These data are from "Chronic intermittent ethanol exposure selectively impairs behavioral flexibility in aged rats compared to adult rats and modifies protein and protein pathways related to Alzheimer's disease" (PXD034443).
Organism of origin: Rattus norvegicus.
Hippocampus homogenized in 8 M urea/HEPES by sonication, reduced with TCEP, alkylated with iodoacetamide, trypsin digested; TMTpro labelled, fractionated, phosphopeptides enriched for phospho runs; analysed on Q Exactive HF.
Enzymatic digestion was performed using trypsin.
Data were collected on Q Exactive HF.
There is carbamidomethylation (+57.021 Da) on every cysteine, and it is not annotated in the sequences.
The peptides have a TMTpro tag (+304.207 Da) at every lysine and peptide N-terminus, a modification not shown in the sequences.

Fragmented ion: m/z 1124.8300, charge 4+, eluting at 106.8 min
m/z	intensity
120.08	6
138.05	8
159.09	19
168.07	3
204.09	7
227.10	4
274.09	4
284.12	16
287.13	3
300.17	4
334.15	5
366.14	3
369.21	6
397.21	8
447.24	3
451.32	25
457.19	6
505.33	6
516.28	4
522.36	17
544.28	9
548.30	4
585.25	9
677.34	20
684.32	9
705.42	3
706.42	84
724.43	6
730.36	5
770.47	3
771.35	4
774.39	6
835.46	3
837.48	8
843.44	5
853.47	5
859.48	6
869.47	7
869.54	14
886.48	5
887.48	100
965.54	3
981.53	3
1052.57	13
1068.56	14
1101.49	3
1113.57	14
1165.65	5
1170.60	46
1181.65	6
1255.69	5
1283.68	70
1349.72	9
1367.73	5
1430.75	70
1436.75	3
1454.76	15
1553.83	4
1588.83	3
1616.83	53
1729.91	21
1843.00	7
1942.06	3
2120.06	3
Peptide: GGEEPLPEGLFWLLVTGQMPTEEQVSWLSQEW(ox)AK [almost certain]
Calculated monoisotopic mass: 4495.2907 Da
Backbone bonds with an ion: 22 of 33
Observed mass: 4495.291 Da
Peak identities:
immonium F 120.08
immonium W 159.09
int(EP) 227.10
int(PEG) 284.12
int(TGQ) 287.13
int(WL) 300.17
int(FW) 334.15
int(LPEG) 397.21
int(LFW) 447.24
y_1 451.32
int(PTEE) 457.19
y_2-NH3 505.33
y_2 522.36
int(PEGLF) 544.28
b_3 548.30
int(PTEEQ) 585.25
b_4 677.34
int(PTEEQV) 684.32
y_3-H2O 706.42
y_3 724.43
int(PEGLFW) 730.36
b_5 774.39
y_4-H2O 835.46
y_4 853.47
a_6 859.48
b_6-H2O 869.47
b_6 887.48
y_5 981.53
y_6 1068.56
b_8 1113.57
b_9 1170.60
y_7 1181.65
a_10 1255.69
b_10 1283.68
y_8-H2O 1349.72
y_8 1367.73
b_11 1430.75
y_9-H2O 1436.75
y_9 1454.76
y_10 1553.83
a_12 1588.83
b_12 1616.83
b_13 1729.91
b_14 1843.00
b_15 1942.06
y_15-H2O 2120.06